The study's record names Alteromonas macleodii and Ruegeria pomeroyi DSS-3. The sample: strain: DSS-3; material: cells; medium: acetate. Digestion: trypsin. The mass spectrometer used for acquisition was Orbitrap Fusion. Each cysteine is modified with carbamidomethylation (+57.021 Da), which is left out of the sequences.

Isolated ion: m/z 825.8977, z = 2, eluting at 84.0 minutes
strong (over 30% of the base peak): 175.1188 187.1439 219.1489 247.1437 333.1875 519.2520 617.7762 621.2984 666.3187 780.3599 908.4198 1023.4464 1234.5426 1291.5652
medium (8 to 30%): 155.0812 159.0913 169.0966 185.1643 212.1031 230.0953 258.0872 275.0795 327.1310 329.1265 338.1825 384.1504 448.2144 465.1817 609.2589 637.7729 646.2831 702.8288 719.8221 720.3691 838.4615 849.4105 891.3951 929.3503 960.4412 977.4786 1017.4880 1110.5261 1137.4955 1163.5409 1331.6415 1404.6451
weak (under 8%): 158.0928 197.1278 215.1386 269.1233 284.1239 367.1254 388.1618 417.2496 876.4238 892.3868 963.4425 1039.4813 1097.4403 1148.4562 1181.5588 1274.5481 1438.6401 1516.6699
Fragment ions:
ion	m/z
y1 +R	175.1188
y3 +GT	333.1875
y4 +D	448.2144
y5 +A	519.2520
y6 +F	666.3187
y7 +N	780.3599
y8 +Q	908.4198
y9 +D	1023.4464
y10 +N	1137.4955
y11 +P	1234.5426
y11++	617.7762
y12 +G	1291.5652
y12++	646.2831
y13 +I	1404.6451
y13++	702.8288
b2 +FV	247.1437
b4 +IG	417.2496
y1-NH3	158.0928
y8-NH3	891.3951
y11-NH3++	609.2589
y12-NH3	1274.5481
y12-NH3++	637.7729
a2	219.1489
internal GP	155.0812
internal PN	212.1031
internal GPN	269.1233
internal PND	327.1310
internal GPND	384.1504
Proposed peptides:
* FVIGPNDQNFADGTR: 99%
PTMs: none; Formula: C72H107N21O24; Monoisotopic mass: 1649.7798 Da; Bond coverage: 12 of 14; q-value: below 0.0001; Source protein: Branched-chain amino acid ABC transporter, permease protein (SPO1936, Q5LS34); Precursor neutral mass: 1649.781 Da; Residues whose order the peaks leave open: F1-V2, G13-T14
Probably mixed in: TIPCGEHYGQPAWQEVPGEYR, charge 3, m/z 825.38; its peaks: b2 215.1386, y2 338.1825, y5 621.2984, y6 720.3691, y7 849.4105, y9 1163.5409, y11 1331.6415